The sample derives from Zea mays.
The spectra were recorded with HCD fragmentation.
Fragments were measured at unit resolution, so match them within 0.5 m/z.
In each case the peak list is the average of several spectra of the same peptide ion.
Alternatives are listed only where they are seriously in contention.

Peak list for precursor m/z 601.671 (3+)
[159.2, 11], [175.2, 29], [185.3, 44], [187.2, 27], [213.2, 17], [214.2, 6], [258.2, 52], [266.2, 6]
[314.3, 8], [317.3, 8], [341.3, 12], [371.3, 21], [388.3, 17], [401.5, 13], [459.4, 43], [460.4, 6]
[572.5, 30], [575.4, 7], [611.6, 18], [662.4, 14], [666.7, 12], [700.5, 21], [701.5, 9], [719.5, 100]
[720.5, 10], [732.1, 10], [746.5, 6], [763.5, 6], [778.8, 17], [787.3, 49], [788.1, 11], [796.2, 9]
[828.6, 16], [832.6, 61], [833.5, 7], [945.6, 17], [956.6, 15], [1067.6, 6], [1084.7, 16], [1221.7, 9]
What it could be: {"LVQLQHQQQQLAAAAR": "99%"}
Modified residues: none; Molecular formula: C77H131N27O23; Intensity explained: 59%; Residues the ladder does not order: L1-V2, L4-Q5
Assignments:
[159.2, 11] [y3++], [175.2, 29] [y1], [185.3, 44] [a2], [187.2, 27] [?], [213.2, 17] [b2], [214.2, 6] [?], [258.2, 52] [?], [266.2, 6] [?]
[314.3, 8] [?], [317.3, 8] [y3], [341.3, 12] [b3], [371.3, 21] [y4-NH3], [388.3, 17] [y4], [401.5, 13] [?], [459.4, 43] [y5], [460.4, 6] [y5 isotope]
[572.5, 30] [y6], [575.4, 7] [?], [611.6, 18] [y11++], [662.4, 14] [?], [666.7, 12] [?], [700.5, 21] [y7], [701.5, 9] [?], [719.5, 100] [b6]
[720.5, 10] [b6 isotope], [732.1, 10] [y13++], [746.5, 6] [?], [763.5, 6] [?], [778.8, 17] [?], [787.3, 49] [?], [788.1, 11] [?], [796.2, 9] [y14++]
[828.6, 16] [y8], [832.6, 61] [?], [833.5, 7] [?], [945.6, 17] [?], [956.6, 15] [y9], [1067.6, 6] [y10-NH3], [1084.7, 16] [y10], [1221.7, 9] [y11]